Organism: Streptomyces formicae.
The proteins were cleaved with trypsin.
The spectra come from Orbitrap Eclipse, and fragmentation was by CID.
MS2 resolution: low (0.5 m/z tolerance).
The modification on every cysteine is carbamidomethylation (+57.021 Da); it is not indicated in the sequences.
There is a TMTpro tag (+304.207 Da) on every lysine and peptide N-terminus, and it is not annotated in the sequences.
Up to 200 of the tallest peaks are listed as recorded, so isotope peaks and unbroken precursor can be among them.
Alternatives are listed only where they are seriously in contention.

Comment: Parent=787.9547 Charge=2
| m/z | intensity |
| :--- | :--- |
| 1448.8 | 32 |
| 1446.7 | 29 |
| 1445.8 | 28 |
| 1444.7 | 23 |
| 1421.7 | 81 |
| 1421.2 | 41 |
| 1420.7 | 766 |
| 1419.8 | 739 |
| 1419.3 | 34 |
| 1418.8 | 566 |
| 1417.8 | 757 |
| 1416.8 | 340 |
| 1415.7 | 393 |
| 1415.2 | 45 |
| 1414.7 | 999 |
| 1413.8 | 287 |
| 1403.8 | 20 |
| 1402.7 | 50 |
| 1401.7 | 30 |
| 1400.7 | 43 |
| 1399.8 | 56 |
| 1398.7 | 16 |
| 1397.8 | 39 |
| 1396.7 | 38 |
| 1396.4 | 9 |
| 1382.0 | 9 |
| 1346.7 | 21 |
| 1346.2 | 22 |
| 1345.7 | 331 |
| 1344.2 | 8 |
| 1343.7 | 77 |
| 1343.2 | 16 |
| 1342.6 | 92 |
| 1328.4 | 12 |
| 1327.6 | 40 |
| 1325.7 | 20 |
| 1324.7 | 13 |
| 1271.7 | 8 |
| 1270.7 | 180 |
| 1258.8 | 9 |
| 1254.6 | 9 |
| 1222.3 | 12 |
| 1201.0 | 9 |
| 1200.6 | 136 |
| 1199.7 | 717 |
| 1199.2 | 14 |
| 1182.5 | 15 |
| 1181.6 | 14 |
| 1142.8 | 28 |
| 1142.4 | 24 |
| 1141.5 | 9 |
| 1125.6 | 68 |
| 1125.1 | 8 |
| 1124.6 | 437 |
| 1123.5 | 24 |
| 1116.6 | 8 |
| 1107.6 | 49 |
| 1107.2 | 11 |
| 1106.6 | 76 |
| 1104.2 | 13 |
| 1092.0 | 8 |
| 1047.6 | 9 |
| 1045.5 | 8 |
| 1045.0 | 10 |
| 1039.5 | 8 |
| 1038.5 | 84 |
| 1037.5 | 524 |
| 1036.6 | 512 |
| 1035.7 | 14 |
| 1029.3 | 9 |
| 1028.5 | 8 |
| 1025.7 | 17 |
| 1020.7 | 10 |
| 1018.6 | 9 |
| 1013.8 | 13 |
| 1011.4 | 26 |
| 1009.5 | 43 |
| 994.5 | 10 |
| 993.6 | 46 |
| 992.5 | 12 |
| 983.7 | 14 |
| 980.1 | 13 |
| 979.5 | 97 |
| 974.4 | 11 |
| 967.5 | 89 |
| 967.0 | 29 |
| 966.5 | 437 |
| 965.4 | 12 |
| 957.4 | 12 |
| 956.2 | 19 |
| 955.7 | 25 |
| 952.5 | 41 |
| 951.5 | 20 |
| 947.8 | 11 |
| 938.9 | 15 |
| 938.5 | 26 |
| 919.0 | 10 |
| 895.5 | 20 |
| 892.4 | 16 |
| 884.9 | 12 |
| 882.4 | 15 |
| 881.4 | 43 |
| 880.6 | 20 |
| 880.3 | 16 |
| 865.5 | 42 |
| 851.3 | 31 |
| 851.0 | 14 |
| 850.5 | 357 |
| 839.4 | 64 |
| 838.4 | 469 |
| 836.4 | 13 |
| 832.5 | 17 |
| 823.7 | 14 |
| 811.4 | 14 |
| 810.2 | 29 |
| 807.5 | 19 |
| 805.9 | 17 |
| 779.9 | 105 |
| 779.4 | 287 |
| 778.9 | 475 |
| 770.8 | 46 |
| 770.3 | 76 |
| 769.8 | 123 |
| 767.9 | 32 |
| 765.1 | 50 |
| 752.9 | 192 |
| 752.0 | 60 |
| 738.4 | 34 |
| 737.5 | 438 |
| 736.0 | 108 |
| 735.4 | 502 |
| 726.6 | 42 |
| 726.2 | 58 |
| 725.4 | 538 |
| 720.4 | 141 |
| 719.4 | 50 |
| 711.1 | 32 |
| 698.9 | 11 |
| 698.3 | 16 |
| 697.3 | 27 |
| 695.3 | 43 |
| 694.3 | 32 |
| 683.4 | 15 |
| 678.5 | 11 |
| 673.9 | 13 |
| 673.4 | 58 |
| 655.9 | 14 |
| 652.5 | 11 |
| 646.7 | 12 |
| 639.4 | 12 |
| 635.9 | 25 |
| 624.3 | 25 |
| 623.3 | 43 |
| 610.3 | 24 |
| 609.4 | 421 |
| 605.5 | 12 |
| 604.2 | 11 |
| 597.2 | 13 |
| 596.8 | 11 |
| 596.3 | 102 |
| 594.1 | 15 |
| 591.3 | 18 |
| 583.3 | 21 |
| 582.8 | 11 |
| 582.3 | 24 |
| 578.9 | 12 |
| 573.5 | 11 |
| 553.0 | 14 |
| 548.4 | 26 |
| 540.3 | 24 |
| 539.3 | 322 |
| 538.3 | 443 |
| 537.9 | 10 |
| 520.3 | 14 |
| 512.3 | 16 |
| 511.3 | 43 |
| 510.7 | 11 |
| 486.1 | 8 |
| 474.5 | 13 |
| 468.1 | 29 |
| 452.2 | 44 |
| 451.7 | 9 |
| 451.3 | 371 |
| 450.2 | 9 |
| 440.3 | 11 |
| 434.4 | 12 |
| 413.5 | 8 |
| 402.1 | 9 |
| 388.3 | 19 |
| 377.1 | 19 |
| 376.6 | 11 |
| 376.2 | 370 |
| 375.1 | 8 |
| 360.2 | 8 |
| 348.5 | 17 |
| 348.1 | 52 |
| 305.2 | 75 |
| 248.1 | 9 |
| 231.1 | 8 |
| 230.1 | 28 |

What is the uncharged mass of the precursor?
First m/z − 1.00728, then × 2: 1573.895 Da.

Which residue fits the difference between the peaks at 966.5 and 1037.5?
For a gap of 71.0, the match is alanine (A), with residue mass 71.0.

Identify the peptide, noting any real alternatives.
AYGEIQASK
Confidence in the match: 99%

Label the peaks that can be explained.
451.3 y1 | 538.3 y2 | 609.4 y3 | 737.5 y4 | 850.5 y5 | 979.5 y6 | 1036.6 y7 | 1199.7 y8 | 376.2 b1 | 596.3 b3 | 725.4 b4 | 838.4 b5 | 966.5 b6 | 1037.5 b7 | 1124.6 b8 | 719.4 y4-H2O | 720.4 y4-NH3 | 1106.6 b8-H2O | 511.3 a2 | 938.5 a6 | 778.9 precursor-H2O++ | 610.3 y3 13C | 726.2 b4 13C | 738.4 y4 13C | 839.4 b5 13C | 1038.5 b7 13C | 1200.6 y8 13C

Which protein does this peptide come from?
Sugar ABC transporter, sugar-binding protein (KY5_1999c, A0A291Q6B2), residues 390 to 398.